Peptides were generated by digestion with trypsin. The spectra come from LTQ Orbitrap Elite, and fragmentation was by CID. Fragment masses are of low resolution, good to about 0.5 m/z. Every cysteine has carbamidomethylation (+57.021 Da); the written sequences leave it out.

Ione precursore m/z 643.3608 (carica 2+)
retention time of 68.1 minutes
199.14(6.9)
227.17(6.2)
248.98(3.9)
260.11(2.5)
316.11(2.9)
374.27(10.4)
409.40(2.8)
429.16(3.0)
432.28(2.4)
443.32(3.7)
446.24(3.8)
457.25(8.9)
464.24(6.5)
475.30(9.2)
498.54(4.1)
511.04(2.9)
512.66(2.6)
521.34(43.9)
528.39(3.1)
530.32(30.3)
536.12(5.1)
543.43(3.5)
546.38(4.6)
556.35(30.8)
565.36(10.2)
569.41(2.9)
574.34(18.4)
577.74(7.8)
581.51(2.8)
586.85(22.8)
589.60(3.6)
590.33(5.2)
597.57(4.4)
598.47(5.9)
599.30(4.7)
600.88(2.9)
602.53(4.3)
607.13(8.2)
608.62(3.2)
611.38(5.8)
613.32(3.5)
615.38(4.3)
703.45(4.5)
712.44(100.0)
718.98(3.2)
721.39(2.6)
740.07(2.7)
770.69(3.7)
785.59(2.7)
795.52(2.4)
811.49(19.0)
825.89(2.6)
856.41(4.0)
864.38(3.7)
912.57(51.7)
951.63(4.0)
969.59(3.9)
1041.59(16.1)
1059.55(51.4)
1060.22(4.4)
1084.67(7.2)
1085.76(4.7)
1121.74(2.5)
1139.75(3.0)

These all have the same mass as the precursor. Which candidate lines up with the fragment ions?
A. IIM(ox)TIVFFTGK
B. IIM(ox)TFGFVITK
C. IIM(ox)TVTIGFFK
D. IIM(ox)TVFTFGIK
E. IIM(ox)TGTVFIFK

Result: D, IIM(ox)TVFTFGIK. Number of matched b and y ions: 11 for A, 11 for B, 14 for C, 17 for D and 10 for E.

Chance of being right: 0.99
Assigned peaks: 712.44 -> y6 | 912.57 -> y8 | 1059.55 -> y9 | 521.34 -> y9-H2O++ | 556.35 -> b5-H2O | 530.32 -> y9++ | 586.85 -> y10++ | 811.49 -> y7 | 574.34 -> b5 | 1041.59 -> y9-H2O | 374.27 -> b3 | 565.36 -> y5 | 475.30 -> b4 | 457.25 -> b4-H2O | 199.14 -> a2 | 464.24 -> y4 | 227.17 -> b2 | 546.38 -> a5 | 703.45 -> b6-H2O | 969.59 -> b8 | 446.24 -> y4-H2O | 1139.75 -> b10 | 721.39 -> b6 | 260.11 -> y2